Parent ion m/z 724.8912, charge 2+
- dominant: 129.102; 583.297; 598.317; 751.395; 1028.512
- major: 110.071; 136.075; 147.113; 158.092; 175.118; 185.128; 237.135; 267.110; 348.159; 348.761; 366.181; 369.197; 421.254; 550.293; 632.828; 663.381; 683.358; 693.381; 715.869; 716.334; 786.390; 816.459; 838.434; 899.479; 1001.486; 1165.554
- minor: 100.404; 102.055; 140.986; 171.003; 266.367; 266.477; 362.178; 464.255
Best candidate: ALVHELSTPPEGAK - almost certain, 99%
Modified residues: none | Chemical formula: C64H105N17O21 | Calculated mass: 1447.7671 Da | From protein: ABC transporter domain-containing protein (AXG93_473s1180, A0A176W2H0) | Residues: 1214-1227 | Measured neutral mass: 1447.768 Da | Order not fixed by the main ion series: A1-L2, S7-T8, P9-A13
Peaks accounted for: imm(E) 102.055; imm(H) 110.071; y1-H2O 129.102; y1 147.113; b2 185.128; int. VH 237.135; int. HE 267.110; b4 421.254; b5 550.293; y11²⁺ 583.297; y6 598.317; y12²⁺ 632.828; b6 663.381; y8 786.390; y9 899.479; y10 1028.512
Further peaks fit a co-eluting peptide: EATM[+15.9949]YSPVWHGR (2+), giving y1 175.118; y3 369.197; y6 751.395; y7 838.434; y8 1001.486

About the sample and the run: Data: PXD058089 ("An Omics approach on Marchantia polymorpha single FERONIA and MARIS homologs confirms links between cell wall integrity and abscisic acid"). The sample under study is from Marchantia polymorpha. Protein cleavage by trypsin. Measured on Q Exactive Plus (HCD).